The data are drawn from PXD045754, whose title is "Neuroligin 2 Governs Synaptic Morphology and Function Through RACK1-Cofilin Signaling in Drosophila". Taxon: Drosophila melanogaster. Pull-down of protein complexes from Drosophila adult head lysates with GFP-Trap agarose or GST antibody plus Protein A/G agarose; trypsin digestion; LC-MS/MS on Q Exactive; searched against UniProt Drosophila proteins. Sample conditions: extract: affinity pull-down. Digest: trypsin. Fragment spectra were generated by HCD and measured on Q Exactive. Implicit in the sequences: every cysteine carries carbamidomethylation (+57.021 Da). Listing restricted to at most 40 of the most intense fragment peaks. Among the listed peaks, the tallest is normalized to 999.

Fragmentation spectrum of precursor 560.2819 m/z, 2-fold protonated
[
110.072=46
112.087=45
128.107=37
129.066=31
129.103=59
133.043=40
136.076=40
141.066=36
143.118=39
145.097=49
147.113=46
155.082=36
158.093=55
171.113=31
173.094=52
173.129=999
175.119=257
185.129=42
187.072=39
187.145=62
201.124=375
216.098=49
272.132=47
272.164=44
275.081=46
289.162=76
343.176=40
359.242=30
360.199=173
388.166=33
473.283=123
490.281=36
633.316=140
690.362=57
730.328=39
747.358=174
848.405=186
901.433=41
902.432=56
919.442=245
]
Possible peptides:
  SLATNCLANR | almost certain, 99%
Modified residues: only the fixed ones
Chemical formula: C44H78N16O16S
Share of listed intensity explained: 84%
Bond coverage: 8 of 9
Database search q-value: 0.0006
Protein match: Fatty acid synthase (FASN2, M9PB21)
Observed mass: 1118.549 Da
Order not shown by the fragments: S1-L2
Ion assignments: 173.129 = a2, 201.124 = b2, 175.119 = y1, 919.442 = y8, 848.405 = y7, 747.358 = y6, 360.199 = y3, 633.316 = y5, 473.283 = y4, 289.162 = y2, 158.093 = y1-NH3, 173.094 = int. AT, 216.098 = int. TN, 145.097 = int. AT-CO, 272.132 = y2-NH3, 275.081 = int. NC, 112.087 = R-NH3 immonium, 272.164 = b3, 185.129 = int. LA, 901.433 = y8-H2O, 133.043 = C(cam) immonium, 343.176 = y3-NH3, 730.328 = y6-NH3, 155.082 = int. AT-H2O, 388.166 = int. NCL